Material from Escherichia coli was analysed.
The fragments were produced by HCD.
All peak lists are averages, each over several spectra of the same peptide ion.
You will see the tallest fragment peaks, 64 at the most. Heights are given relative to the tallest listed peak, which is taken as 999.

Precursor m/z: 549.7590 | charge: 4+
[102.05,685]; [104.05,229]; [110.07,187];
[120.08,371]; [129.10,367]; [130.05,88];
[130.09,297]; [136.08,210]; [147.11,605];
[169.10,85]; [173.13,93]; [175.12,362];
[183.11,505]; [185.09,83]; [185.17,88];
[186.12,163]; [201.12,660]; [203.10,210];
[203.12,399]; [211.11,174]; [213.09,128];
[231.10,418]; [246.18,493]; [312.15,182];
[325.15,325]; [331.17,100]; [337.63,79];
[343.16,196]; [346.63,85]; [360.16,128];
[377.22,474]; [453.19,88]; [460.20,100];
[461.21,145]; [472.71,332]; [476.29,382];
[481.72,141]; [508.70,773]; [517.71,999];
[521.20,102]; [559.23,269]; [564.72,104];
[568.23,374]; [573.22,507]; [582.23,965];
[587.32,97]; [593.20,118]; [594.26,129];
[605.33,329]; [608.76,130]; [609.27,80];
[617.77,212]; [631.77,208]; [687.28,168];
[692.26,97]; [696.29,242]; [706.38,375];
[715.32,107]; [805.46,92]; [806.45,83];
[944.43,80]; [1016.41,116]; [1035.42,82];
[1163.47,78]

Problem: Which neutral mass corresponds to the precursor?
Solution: Neutral mass = 4 × (m/z − 1.00728) = 2195.007 Da.

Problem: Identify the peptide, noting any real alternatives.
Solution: EVNVPDIGGDEVEVTEVMVK + a potassium ion in place of a proton (+37.956 Da) (site open) (99%)

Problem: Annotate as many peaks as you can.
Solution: a1 (102.05) | a2 (201.12) | y1 (147.11) | y2 (246.18) | y3 (377.22) | y4 (476.29) | y6 (706.38) | y1-H2O (129.10) | y5 (605.33) | b3-H2O (325.15) | y1-NH3 (130.09) | immonium M (104.05) | b3 (343.16) | VPD internal (312.15) | b2-H2O (211.11) | TEVM internal (461.21) | EVM internal (360.16) | PDIGGD[+37.9559] internal (593.20) | b10-H2O (1016.41) | y13++ (715.32) | y5-H2O (587.32) | y7 (805.46) | y7 isotope (806.45) | b11 (1163.47)

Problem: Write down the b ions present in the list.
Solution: b3 and b11.